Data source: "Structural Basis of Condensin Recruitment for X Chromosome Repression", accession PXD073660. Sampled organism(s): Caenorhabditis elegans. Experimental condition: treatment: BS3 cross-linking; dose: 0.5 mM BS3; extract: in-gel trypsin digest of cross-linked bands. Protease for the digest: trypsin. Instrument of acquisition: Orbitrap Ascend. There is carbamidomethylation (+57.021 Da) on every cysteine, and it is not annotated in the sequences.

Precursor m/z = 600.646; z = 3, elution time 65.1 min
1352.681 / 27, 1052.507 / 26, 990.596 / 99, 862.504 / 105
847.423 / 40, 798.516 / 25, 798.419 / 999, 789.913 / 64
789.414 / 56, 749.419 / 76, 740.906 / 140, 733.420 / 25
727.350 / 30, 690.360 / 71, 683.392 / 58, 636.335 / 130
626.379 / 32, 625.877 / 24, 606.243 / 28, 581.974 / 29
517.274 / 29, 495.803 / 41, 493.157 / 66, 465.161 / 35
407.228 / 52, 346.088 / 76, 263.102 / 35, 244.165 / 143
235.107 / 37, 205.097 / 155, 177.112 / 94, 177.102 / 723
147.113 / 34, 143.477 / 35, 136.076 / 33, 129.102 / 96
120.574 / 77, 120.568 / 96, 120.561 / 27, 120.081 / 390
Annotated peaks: none made
Suggested sequence: no confident match
Precursor neutral mass: 1798.916 Da